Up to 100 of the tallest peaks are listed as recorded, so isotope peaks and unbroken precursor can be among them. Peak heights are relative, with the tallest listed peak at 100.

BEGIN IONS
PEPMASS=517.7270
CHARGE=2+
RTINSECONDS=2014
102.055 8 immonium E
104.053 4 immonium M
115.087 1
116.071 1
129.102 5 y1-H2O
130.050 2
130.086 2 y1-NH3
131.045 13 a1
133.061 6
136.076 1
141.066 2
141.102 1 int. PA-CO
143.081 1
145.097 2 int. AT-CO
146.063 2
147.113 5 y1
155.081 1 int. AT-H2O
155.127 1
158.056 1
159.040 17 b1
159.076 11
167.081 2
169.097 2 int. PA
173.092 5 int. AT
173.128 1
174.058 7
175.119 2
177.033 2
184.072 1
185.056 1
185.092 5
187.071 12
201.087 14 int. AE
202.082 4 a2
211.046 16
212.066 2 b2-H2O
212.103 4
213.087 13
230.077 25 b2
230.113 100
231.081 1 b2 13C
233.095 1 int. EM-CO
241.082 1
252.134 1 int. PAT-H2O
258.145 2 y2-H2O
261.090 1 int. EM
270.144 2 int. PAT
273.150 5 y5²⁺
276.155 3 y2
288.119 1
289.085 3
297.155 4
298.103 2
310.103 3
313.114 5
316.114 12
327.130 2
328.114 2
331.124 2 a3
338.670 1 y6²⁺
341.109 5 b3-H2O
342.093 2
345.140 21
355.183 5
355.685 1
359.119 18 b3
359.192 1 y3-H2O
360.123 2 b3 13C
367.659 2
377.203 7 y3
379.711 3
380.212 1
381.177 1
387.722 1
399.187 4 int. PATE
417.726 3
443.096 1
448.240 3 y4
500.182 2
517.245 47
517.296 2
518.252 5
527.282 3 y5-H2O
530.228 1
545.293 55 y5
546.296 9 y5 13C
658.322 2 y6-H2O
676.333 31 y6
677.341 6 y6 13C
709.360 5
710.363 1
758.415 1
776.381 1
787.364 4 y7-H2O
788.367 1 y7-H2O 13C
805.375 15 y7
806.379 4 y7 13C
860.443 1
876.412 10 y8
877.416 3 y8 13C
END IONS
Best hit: (+43.01)-DAEMPATEK
Confidence in the match: very strong
Formula: C41H67N11O18S
Calculated mass: 1033.4386 Da
Matched intensity: 48%
Bonds covered: 8 of 8
Protein: Filamin-A (FLNA, P21333)
Residues: 25-33
Measured neutral mass: 1033.439 Da
Stretches of unproven order: none

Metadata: organism=Homo sapiens. The sample: material: cells; strain: 143B.TK- and its rho0 derivative (mixed); method: SILAC labelling, Q Exactive; silac mix: rho0 cells versus parental 143B.TK- cells. The proteins underwent trypsin digestion. Precursors were fragmented using HCD.